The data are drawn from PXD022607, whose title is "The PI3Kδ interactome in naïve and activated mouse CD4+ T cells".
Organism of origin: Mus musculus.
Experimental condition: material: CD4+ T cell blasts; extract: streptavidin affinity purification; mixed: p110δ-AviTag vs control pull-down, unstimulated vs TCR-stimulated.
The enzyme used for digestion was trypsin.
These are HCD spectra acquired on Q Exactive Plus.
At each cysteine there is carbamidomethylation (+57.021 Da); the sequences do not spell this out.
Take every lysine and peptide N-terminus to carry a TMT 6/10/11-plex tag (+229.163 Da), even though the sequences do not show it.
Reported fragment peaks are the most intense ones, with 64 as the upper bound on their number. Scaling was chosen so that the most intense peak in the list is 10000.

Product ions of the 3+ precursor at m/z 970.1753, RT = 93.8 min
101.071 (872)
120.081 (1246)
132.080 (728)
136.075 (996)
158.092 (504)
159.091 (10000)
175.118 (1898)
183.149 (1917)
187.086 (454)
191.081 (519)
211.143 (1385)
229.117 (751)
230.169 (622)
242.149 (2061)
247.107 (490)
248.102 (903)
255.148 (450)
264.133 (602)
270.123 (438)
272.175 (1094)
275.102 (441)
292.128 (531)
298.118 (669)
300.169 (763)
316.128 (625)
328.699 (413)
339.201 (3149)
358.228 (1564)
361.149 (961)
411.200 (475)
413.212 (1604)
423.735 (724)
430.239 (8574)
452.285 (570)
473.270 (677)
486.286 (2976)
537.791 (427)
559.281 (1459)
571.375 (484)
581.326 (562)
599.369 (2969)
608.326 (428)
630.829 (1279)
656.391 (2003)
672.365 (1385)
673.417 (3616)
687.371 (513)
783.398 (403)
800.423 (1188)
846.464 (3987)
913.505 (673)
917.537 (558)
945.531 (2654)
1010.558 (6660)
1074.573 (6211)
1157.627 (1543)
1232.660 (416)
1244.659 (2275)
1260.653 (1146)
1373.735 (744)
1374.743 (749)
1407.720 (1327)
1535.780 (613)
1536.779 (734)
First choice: QQLGW[Trp->Kynurenin]VEWLQYSFPLQLEPSAR (strong)
Modifications: oxidation to kynurenine on W5 | Formula: C133[13C]4H203N32[15N]O37 | Monoisotopic mass: 2907.5122 Da | Mass error: -2.8 ppm | Matched intensity: 87% | Bonds covered: 19 of 21 | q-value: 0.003 | Observed mass: 2907.504 Da
Marked peaks: immonium Q at 101.07 | immonium F at 120.08 | immonium Y at 136.08 | y1-NH3 at 158.09 | immonium W at 159.09 | y1 at 175.12 | internal-PL-CO at 183.15 | internal-PL at 211.14 | internal-VE at 229.12 | tag ion at 230.17 | internal-QL at 242.15 | internal-GW[Trp->Kynurenin] at 248.10 | internal-QY-CO at 264.13 | internal-WL-CO at 272.18 | internal-QY at 292.13 | internal-EW-H2O at 298.12 | internal-WL at 300.17 | internal-EW at 316.13 | internal-PLQ at 339.20 | b1 at 358.23 | y4-NH3 at 413.21 | y4 at 430.24 | internal-PLQL at 452.29 | b2 at 486.29 | y5 at 559.28 | a3 at 571.38 | internal-PLQLE at 581.33 | b3 at 599.37 | b4 at 656.39 | y6 at 672.37 | y7-NH3 at 783.40 | y7 at 800.42 | b5 at 846.46 | y8 at 913.51 | a6 at 917.54 | b6 at 945.53 | y9 at 1010.56 | b7 at 1074.57 | y10 at 1157.63 | a8 at 1232.66 | y11 at 1244.66 | b8 at 1260.65 | b9 at 1373.74 | b9 M+1 at 1374.74 | y12 at 1407.72 | y13 at 1535.78 | y13 M+1 at 1536.78